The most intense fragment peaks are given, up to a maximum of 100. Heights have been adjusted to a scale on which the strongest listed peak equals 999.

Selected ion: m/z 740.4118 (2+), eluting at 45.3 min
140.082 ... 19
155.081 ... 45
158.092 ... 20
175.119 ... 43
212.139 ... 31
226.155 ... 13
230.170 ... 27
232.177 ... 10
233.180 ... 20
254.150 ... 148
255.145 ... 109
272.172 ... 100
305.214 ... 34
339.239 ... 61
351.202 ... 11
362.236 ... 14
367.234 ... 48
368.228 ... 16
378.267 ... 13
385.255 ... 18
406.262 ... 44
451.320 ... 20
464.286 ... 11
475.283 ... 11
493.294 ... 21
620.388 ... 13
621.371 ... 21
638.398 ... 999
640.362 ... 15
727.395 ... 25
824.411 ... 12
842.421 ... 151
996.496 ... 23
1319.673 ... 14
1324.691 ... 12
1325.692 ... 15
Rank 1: [+304.2071]-TSFSDPGVLPR (possible, 50%); alternatively [+304.2071]-TSFSDPGVIPR (possible, 50%)
The I/L forms fit the peaks equally well.
Annotation for the first candidate: internal-PG 155.081, y1-17 158.092, y1 175.119, internal-PGV 254.150, y2-17 255.145, y2 272.172, intact tag 305.214, internal-PGVL 367.234, y3-17 368.228, a1 378.267, y3 385.255, b1 406.262, internal-PGVLP 464.286, b2-18 475.283, b2 493.294, y6-17 621.371, y6 638.398, b3 640.362, b4 727.395, b5-18 824.411, b5 842.421, b7 996.496

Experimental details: The analysed material came from Rattus norvegicus. Sample details: material: whole brain. Proteins were proteolysed with trypsin. The peptide ions were fragmented by HCD; the mass spectrometer was Orbitrap Fusion.